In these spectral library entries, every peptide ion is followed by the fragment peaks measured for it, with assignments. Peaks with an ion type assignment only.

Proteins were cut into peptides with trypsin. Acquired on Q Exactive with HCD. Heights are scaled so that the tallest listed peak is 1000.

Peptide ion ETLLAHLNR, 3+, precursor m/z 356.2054
110.071 , 380 (imm. H)
112.087 , 45 (imm. R-NH3)
158.092 , 91 (y1-NH3)
175.119 , 536 (y1)
203.102 , 42 (a2)
213.086 , 69 (b2-H2O)
270.155 , 1000 (y4 2+)
272.134 , 54 (y2-NH3)
289.161 , 183 (y2)
305.674 , 498 (y5 2+)
322.186 , 119 (int LAH)
362.216 , 256 (y6 2+)
365.192 , 27 (int HLN)
385.218 , 47 (y3-NH3)
402.245 , 684 (y3)
418.757 , 66 (y7 2+)
522.278 , 33 (y4-NH3)
539.304 , 361 (y4)
593.312 , 28 (y5-NH3)
610.340 , 424 (y5)
723.421 , 101 (y6)
Chance of being right: 0.99

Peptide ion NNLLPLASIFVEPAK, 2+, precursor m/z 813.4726
120.081 , 31 (imm. F)
129.102 , 26 (y1-H2O)
130.086 , 18 (y1-NH3)
147.112 , 35 (y1)
169.097 , 13 (int PA)
183.149 , 54 (int LP-CO)
200.139 , 21 (y2-H2O)
201.098 , 34 (a2)
211.082 , 19 (b2-H2O)
211.144 , 51 (int LP)
212.066 , 129 (b2-NH3)
218.150 , 18 (y2)
228.133 , 31 (int NL)
229.093 , 1000 (b2)
272.162 , 10 (int LAS)
282.180 , 88 (int PLA)
297.191 , 11 (y3-H2O)
314.181 , 103 (a3)
315.203 , 169 (y3)
324.164 , 42 (b3-H2O)
325.149 , 103 (b3-NH3)
341.218 , 16 (int NLL)
342.176 , 967 (b3)
348.191 , 21 (int SIF)
369.213 , 69 (int PLAS)
376.186 , 14 (int FVE)
426.235 , 60 (y4-H2O)
438.234 , 13 (b4-NH3)
444.245 , 58 (y4)
447.259 , 16 (int SIFV)
455.257 , 33 (b4)
482.298 , 43 (int PLASI)
543.314 , 49 (y5)
586.343 , 24 (y11 2+)
629.366 , 78 (int PLASIF)
690.380 , 80 (y6)
803.470 , 24 (y7)
890.500 , 42 (y8)
961.539 , 53 (y9)
1074.624 , 24 (y10)
1153.653 , 11 (y11-H2O)
1171.670 , 440 (y11)
1284.757 , 57 (y12)
Chance of being right: 0.90

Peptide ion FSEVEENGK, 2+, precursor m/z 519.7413
120.081 , 1000 (imm. F)
129.102 , 182 (y1-H2O)
130.086 , 71 (y1-NH3)
147.112 , 128 (y1)
204.134 , 128 (y2)
207.112 , 258 (a2)
217.100 , 116 (b2-H2O)
235.107 , 106 (b2)
301.150 , 53 (y3-NH3)
318.177 , 152 (y3)
346.138 , 86 (b3-H2O)
429.210 , 56 (y4-H2O)
447.219 , 111 (y4)
558.250 , 66 (y5-H2O)
576.262 , 195 (y5)
675.329 , 205 (y6)
786.363 , 54 (y7-H2O)
804.373 , 138 (y7)
891.406 , 191 (y8)
Chance of being right: 0.99

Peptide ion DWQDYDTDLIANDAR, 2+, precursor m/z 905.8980
136.075 , 200 (imm. Y)
158.092 , 39 (y1-NH3)
159.091 , 212 (imm. W)
175.119 , 216 (y1)
216.097 , 53 (int QD-CO)
217.082 , 64 (int DT)
229.129 , 38 (y2-NH3)
244.093 , 329 (int QD)
246.155 , 1000 (y2)
274.118 , 947 (a2)
279.097 , 69 (int DY)
284.102 , 351 (b2-H2O)
301.113 , 32 (int AND)
302.113 , 697 (b2)
315.145 , 89 (int WQ)
332.108 , 61 (int DTD)
361.183 , 151 (y3)
362.136 , 45 (int YDT-H2O)
372.152 , 31 (int ANDA)
380.147 , 34 (int YDT)
394.122 , 44 (int DYD)
407.156 , 63 (int QDY)
412.159 , 43 (b3-H2O)
413.147 , 39 (b3-NH3)
430.170 , 193 (b3)
445.194 , 58 (int DTDL)
475.225 , 202 (y4)
522.185 , 40 (int QDYD)
527.190 , 38 (b4-H2O)
528.172 , 43 (b4-NH3)
529.239 , 61 (y5-NH3)
545.195 , 162 (b4)
546.264 , 898 (y5)
659.348 , 426 (y6)
708.256 , 56 (b5)
746.337 , 89 (y13-H2O 2+)
746.834 , 91 (y13-NH3 2+)
772.428 , 546 (y7)
887.452 , 316 (y8)
988.503 , 508 (y9)
1085.515 , 56 (y10-H2O)
1086.516 , 57 (y10-NH3)
1103.534 , 608 (y10)
1266.589 , 368 (y11)
1364.594 , 81 (y12-NH3)
1381.625 , 469 (y12)
1492.655 , 117 (y13-NH3)
1509.665 , 73 (y13)
Chance of being right: 0.99

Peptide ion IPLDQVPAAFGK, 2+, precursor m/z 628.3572
120.081 , 151 (imm. F)
129.102 , 182 (y1-H2O)
130.086 , 71 (y1-NH3)
147.112 , 117 (y1)
183.149 , 685 (a2)
186.123 , 83 (y2-H2O)
204.134 , 258 (y2)
211.144 , 426 (b2)
240.134 , 105 (int PAA)
268.165 , 32 (int VPA)
326.170 , 277 (int PLD)
351.202 , 224 (y3)
357.176 , 81 (int LDQ)
387.204 , 100 (int PAAF)
422.239 , 135 (y4)
439.254 , 43 (b4)
444.224 , 43 (int PAAFG)
454.228 , 208 (int PLDQ)
493.279 , 31 (y5)
553.297 , 211 (int PLDQV)
567.312 , 36 (b5)
571.812 , 374 (y11 2+)
590.329 , 1000 (y6)
638.386 , 43 (a6)
666.378 , 49 (b6)
689.398 , 164 (y7)
745.420 , 364 (b7-H2O)
800.431 , 84 (y8-NH3)
817.456 , 90 (y8)
905.504 , 25 (b9)
932.482 , 407 (y9)
1045.566 , 185 (y10)
1142.621 , 47 (y11)
Chance of being right: 0.99